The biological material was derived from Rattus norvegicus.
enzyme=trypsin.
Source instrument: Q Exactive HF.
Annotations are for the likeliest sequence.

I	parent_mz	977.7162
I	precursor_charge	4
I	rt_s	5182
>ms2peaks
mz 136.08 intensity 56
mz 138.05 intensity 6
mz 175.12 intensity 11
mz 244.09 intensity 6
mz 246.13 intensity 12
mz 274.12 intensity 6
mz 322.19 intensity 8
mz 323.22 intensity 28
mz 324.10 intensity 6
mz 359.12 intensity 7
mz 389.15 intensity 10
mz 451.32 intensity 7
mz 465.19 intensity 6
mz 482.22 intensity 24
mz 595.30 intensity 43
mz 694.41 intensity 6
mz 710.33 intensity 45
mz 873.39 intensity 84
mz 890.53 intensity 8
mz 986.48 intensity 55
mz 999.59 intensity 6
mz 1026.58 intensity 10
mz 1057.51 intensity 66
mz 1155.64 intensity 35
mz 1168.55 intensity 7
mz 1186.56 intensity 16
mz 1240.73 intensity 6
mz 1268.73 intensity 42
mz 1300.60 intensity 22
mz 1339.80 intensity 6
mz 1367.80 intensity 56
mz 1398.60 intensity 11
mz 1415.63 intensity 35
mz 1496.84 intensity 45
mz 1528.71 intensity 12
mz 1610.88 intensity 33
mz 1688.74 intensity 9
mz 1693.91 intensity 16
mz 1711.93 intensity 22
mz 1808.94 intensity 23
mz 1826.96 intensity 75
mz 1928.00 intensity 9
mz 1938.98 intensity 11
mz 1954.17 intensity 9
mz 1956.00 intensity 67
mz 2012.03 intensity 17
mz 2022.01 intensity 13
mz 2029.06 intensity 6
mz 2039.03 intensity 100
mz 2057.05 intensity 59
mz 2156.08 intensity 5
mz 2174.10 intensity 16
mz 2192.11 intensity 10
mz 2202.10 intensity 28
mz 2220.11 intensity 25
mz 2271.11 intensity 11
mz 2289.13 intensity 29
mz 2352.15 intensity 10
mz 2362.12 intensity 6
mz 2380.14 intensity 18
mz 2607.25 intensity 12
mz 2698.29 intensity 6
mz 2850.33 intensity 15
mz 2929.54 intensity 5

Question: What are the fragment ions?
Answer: y1 175.12 | y2 322.19 | y3 482.22 | y4 595.30 | y5 710.33 | y6 873.39 | y7 986.48 | y8 1057.51 | y9 1186.56 | y10 1300.60 | y11 1415.63 | y12 1528.71 | y13 1688.74 | b6 890.53 | b8 1155.64 | b9 1268.73 | b10 1367.80 | b11 1496.84 | b12 1610.88 | b13 1711.93 | b14 1826.96 | b15 1956.00 | b16 2057.05 | b17 2220.11 | b18 2380.14 | y3-NH3 465.19 | y9-H2O 1168.55 | y11-NH3 1398.60 | b13-H2O 1693.91 | b14-H2O 1808.94 | b15-NH3 1938.98 | b16-H2O 2039.03 | b17-H2O 2202.10 | b18-H2O 2362.12 | a9 1240.73 | a10 1339.80 | a15 1928.00 | a16 2029.06 | a17 2192.11 | a18 2352.15 | int EN 244.09 | int C(cam)I-CO 246.13 | int C(cam)I 274.12 | int YC(cam) 324.10 | int DNE 359.12 | int C(cam)ID 389.15 | Imm-Y 136.08

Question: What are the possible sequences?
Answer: (tmtpro)-NATLSVHQLVENTDETYC(cam)IDNEALYDIC(cam)FR
Conf.: 99%

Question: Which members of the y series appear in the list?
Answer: y1, y2, y3, y4, y5, y6, y7, y8, y9, y10, y11, y12 and y13.

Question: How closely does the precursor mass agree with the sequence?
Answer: Taking 977.7164 as the calculated m/z, the error equals -0.2 ppm.